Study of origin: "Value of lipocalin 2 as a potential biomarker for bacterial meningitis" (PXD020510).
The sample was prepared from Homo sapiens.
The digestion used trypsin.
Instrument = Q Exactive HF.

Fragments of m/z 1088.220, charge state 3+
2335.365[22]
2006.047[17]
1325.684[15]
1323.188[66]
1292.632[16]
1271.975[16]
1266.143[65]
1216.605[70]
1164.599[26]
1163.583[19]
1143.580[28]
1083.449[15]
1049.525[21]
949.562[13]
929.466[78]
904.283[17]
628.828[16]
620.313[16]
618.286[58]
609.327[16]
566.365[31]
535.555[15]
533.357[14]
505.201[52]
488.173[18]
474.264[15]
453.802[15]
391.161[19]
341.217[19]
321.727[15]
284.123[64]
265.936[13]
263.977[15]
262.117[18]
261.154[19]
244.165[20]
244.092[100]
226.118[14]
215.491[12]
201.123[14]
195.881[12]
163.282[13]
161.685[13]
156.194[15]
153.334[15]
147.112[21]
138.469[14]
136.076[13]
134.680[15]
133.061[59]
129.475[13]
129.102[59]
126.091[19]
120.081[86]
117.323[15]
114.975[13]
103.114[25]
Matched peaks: y1 = 147.112; y2 = 261.154; y4 = 474.264; y9 = 929.466; y22++ = 1216.605; y23++ = 1266.143; b2 = 244.092; b3 = 391.161; b4 = 505.201; b5 = 618.286; y1-H2O = 129.102; b4-NH3 = 488.173; int(SL) = 201.123; int(FN) = 262.117; int(NLI) = 341.217; F immonium = 120.081
First choice: DQFNLIVFSTEATQWRPSLVPASAENVNK picked at isotope +1 - 0.80
Measured neutral mass: 3261.638 Da (M+1 peak)